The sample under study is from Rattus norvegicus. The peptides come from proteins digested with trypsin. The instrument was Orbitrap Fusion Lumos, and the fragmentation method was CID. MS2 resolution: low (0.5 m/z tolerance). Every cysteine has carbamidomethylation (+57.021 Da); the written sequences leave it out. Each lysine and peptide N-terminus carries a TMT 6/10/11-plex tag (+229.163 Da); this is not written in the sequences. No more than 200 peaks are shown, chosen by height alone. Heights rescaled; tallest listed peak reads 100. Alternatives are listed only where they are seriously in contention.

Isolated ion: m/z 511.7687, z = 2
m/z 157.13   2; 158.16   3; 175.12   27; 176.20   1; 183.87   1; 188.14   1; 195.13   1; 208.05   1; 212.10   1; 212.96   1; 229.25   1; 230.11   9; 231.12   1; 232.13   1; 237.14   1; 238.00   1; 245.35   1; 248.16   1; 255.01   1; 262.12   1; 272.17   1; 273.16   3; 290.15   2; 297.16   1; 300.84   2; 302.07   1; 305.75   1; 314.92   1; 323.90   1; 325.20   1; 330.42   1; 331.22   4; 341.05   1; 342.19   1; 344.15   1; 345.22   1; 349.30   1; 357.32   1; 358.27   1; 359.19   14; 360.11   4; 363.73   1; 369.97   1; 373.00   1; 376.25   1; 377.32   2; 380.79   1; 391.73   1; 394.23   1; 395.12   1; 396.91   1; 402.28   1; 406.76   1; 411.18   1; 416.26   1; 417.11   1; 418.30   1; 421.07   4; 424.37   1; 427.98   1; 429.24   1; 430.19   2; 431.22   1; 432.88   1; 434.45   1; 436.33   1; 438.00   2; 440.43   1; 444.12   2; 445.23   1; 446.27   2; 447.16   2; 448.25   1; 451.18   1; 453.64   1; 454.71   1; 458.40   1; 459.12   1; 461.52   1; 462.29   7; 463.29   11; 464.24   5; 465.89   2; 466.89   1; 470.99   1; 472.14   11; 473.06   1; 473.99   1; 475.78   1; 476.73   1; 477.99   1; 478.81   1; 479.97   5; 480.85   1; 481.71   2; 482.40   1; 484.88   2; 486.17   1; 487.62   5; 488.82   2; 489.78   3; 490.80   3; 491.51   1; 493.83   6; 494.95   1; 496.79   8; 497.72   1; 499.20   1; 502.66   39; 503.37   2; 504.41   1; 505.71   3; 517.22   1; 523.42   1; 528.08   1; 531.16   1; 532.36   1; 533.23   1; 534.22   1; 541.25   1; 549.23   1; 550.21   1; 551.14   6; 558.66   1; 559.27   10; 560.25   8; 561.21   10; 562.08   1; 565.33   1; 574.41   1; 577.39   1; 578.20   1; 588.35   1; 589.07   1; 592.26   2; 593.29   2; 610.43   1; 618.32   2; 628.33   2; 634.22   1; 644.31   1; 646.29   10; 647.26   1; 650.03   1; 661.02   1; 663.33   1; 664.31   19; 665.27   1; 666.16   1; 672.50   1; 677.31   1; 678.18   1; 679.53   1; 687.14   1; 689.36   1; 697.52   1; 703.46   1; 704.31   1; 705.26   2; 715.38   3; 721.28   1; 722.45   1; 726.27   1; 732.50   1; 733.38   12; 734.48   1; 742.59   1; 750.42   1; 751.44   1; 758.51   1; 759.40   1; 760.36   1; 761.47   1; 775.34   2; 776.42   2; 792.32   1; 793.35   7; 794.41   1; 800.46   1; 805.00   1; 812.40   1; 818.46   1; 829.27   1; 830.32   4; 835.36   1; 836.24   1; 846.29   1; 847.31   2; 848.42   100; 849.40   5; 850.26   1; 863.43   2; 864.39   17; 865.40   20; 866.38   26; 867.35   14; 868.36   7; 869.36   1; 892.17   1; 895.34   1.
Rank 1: ELSSSDR (99%)
PTMs: only the fixed ones; Molecular formula: C38[13C]4H72N11[15N]O17; Monoisotopic mass: 1021.5243 Da; Share of listed intensity explained: 48%; Backbone bonds with an ion: 6 of 6; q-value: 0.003; Order not shown by the fragments: none
Labelled peaks: y1 (175.12); y5 (551.14); y6 (664.31); b1 (359.19); b2 (472.14); b3 (559.27); b4 (646.29); b5 (733.38); b6 (848.42); y1-17 (158.16); y2-17 (273.16); b4-18 (628.33); b5-18 (715.38); b6-18 (830.32); a1 (331.22); a4 (618.32); prec-18^2 (502.66); b2 isotope (473.06); b4 isotope (647.26); y6 isotope (665.27); b5 isotope (734.48); b6 isotope (849.40)